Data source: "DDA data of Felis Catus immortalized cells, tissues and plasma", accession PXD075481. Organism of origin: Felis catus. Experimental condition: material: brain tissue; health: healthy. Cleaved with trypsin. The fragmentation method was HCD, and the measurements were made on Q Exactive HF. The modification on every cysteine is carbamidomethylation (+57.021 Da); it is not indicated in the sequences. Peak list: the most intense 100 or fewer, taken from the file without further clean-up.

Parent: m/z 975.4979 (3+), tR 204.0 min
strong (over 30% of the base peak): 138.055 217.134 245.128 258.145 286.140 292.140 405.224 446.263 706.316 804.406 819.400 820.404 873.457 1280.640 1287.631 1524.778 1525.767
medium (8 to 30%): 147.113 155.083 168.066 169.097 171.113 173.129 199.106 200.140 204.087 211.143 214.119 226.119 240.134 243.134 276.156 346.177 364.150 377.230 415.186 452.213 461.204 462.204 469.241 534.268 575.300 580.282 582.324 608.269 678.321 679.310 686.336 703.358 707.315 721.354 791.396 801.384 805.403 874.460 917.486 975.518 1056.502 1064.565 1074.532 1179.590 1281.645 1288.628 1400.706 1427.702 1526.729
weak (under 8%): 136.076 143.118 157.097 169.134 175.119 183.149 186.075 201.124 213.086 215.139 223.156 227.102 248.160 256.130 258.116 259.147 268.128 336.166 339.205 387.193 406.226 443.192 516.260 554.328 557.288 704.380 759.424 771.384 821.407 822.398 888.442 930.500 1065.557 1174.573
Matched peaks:
143.118  int. GI-CO
147.113  y1
155.083  int. PG
171.113  int. GI
173.129  int. TV-CO
183.149  int. IP-CO
199.106  int. EP-CO
201.124  int. TV
211.143  int. IP
214.119  int. VN
215.139  int. LT
217.134  int. PF-CO
227.102  int. EP
243.134  int. IE
245.128  int. PF
256.130  int. PGT
258.145  a3
259.147  a3 isotope
268.128  b3-H2O
276.156  y2
286.140  b3
292.140  int. PGH
346.177  int. PFT
364.150  int. FTD
405.224  int. PGHI
406.226  int. PGHI isotope
415.186  b4
446.263  y4
461.204  int. PFTD
462.204  int. PFTD isotope
469.241  int. PGTVN
557.288  y5-H2O
575.300  y5
582.324  int. PGTVNI
608.269  int. PFTDF
678.321  a7
686.336  y6-NH3
703.358  y6
706.316  b7
707.315  b7 isotope
721.354  int. PFTDFL
801.384  b8-H2O
804.406  y7
805.403  y7 isotope
819.400  b8
820.404  b8 isotope
821.407  b8 2nd isotope
873.457  b17++
917.486  y8
1056.502  b11-H2O
1064.565  y9
1074.532  b11
1179.590  y10
1280.640  y11
1281.645  y11 isotope
1287.631  b13
1288.628  b13 isotope
1400.706  b14
1427.702  y12
1524.778  y13
Candidate peptides:
- DGIEPGHIPGTVNIPFTDFLTQEGLEK (prob. 0.99)
Theoretical neutral mass: 2923.4604 Da; Intensity explained: 76%; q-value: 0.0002